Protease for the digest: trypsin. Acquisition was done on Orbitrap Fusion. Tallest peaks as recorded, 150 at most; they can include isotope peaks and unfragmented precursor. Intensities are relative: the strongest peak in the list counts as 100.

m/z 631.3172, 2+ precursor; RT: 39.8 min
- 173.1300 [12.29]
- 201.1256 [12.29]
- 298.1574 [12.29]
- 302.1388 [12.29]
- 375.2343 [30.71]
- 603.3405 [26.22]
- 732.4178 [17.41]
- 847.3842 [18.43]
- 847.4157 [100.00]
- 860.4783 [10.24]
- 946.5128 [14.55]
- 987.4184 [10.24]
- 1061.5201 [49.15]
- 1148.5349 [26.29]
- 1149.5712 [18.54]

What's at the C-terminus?
Arginine [R].

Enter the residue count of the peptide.
It has 11 residues.

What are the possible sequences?
LSDVDELDLSR
Estimated confidence: almost certain

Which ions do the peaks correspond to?
y3 at 375.2343; y5 at 603.3405; y7 at 847.4157; y9 at 1061.5201; y10 at 1148.5349; b2 at 201.1256; a2 at 173.1300

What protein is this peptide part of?
Leucine-rich repeat-containing protein 18 (LRRC18, A0A6D2X1Q0, Pan troglodytes), residues 49 to 59.

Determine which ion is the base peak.
The annotation at m/z 847.4157 is y7, which stands for the last 7 residues (DELDLSR), charge 1+.

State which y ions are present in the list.
y3, y5, y7, y9 and y10.

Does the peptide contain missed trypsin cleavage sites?
None.